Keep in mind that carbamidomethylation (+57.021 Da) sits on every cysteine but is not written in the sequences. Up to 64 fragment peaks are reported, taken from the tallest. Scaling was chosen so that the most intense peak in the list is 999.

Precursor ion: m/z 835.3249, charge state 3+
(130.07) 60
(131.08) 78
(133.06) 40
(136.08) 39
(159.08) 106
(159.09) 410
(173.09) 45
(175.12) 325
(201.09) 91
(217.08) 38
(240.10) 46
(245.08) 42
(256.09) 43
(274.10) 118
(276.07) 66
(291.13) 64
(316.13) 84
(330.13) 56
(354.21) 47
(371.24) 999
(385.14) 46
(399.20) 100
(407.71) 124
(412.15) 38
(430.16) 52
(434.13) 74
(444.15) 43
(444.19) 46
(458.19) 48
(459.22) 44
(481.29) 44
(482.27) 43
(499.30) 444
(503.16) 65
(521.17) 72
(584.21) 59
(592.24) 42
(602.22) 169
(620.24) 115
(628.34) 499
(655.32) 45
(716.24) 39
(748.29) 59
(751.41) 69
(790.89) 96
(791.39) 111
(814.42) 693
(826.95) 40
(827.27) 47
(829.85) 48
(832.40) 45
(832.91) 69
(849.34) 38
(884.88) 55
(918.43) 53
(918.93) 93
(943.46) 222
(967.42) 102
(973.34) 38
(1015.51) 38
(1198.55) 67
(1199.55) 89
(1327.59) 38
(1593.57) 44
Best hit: SADCSVQTDDEDS[+79.9663]AEWEQPVR
Reliability: 99%
Other candidates: none
Modified residues: phosphorylation on S13
Elemental formula: C97H147N28O46PS
Theoretical neutral mass: 2502.9483 Da
Mass error: +1.8 ppm
Bond coverage: 13 of 20
Source protein: Protein bassoon (BSN, Q9UPA5)
Residues: 2607-2627
Taxon: Homo sapiens
Measured neutral mass: 2502.953 Da
Order not shown by the fragments: S1-A2, D9-A14, P19-V20
Explained peaks:
131.08: a2
159.08: b2
159.09: imm(W)
173.09: int(AE-28)
175.12: y1
201.09: int(AE)
217.08: int(TD)
245.08: int(DE)
256.09: b3-18
274.10: b3
276.07: int(DC)
316.13: int(EW)
354.21: y3-17
371.24: y3
399.20: y6-17(2+)
407.71: y6(2+)
434.13: b4
444.19: int(WEQ)
481.29: y4-18
482.27: y4-17
499.30: y4
503.16: b5-18
521.17: b5
592.24: a6
602.22: b6-18
620.24: b6
628.34: y5
748.29: b7
814.42: y6
829.85: y14-98(2+)
849.34: b8
943.46: y7
1198.55: y10-98
1199.55: y10-98 isotope
1327.59: y11-98

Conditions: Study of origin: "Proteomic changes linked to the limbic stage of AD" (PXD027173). Sample: Homo sapiens. Experimental condition: material: brain tissue, entorhinal cortex; clinical group: Alzheimer's disease (Braak stage III-IV); extract: Fe(III)-IMAC phosphopeptide enrichment. Enzyme used for proteolysis: trypsin. Note that the data were acquired on Q Exactive HF with HCD fragmentation.